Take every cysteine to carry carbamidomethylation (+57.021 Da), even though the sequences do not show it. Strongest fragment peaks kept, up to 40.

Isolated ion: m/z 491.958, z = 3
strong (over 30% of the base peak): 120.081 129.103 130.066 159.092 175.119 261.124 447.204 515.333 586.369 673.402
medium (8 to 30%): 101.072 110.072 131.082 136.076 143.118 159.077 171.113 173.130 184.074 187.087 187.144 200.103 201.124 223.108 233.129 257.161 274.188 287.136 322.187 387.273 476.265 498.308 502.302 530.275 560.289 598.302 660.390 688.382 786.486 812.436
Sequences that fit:
* KLPYWLSAQIVR, 0.99
Calculated monoisotopic mass: 1472.8504 Da
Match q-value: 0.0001
Taxon: Neurospora crassa
Residues the ladder does not order: K1-Y4
Identified fragments:
175.12: y1
274.19: y2
387.27: y3
515.33: y4
586.37: y5
673.40: y6
786.49: y7
502.30: b4
688.38: b5
257.16: y2-NH3
498.31: y4-NH3
660.39: a5
131.08: int. SA-CO
159.08: int. SA
173.13: int. LS-CO
200.10: int. AQ
201.12: int. LS
233.13: int. PY-CO
261.12: int. PY
287.14: int. SAQ
447.20: int. PYW
560.29: int. LPYW
101.07: Q immonium
136.08: Y immonium
159.09: W immonium

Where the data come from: Taxon: Neurospora crassa. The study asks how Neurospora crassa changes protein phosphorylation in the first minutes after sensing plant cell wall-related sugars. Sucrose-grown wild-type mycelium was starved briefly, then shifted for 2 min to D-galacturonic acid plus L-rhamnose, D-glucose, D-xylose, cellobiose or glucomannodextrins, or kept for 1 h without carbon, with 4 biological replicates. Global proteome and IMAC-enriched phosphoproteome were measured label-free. Recorded for this sample: strain: FGSC 2489; genotype: wild type; medium: Vogel's salts, pre-grown on 2% sucrose; treatment: D-xylose; dose: 2 mM; time: 2 minute. The enzyme used for digestion was trypsin. Which instrument? Q Exactive.